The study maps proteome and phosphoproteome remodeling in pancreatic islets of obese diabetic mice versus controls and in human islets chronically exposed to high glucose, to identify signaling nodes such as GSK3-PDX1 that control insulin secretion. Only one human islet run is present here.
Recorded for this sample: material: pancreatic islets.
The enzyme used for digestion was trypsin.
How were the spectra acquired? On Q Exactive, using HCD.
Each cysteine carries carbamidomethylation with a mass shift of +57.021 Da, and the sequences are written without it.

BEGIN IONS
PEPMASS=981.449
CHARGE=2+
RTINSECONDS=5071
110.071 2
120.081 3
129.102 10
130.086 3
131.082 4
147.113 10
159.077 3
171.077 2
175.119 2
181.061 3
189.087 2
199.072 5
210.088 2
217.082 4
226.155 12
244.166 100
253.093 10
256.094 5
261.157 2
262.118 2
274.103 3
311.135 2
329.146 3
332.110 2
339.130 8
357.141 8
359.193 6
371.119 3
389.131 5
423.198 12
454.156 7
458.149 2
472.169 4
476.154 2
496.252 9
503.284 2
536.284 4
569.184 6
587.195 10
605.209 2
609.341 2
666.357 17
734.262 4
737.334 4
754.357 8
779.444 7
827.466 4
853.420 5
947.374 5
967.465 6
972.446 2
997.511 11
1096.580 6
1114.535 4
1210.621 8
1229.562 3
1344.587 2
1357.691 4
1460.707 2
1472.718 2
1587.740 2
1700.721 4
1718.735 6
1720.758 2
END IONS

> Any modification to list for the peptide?
Yes. Reportable: dioxidation on W10.

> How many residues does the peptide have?
Residues: 17.

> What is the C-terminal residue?
Lysine [K].

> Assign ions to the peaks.
y2+ (244.17); y6+ (666.36); y2-H2O+ (226.16); int(GLHD) (423.20); y8+ (997.51); y1-H2O+ (129.10); b6-H2O+ (587.20); y1+ (147.11); int(HD) (253.09); y4+ (496.25); y10+ (1210.62); b4-H2O+ (357.14); y7+ (779.44); y3+ (359.19); y9+ (1096.58); b15+ (1718.74); b9-H2O+ (947.37); b2-H2O+ (199.07); b3-H2O+ (256.09); int(GTDD) (389.13); y11+ (1357.69); b5-H2O+ (472.17); b15-H2O+ (1700.72); b7-H2O+ (734.26); b2+ (217.08); int(GT-CO) (131.08); imm. F (120.08); b3+ (274.10); int(GT) (159.08); y1-NH3+ (130.09); precursor-H2O++ (972.45); int(TDD) (332.11); y13+ (1587.74); b6+ (605.21); y5+ (609.34); y12+ (1472.72); int(FN) (262.12); imm. H (110.07); a2+ (189.09)

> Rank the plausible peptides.
ESGTDDFNVW[+31.9898]IGLHDPK, probability 90%

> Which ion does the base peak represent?
The signal at m/z 244.166 is annotated y2+: the last 2 residues (PK), charge 1+.

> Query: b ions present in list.
b2, b3, b6 and b15.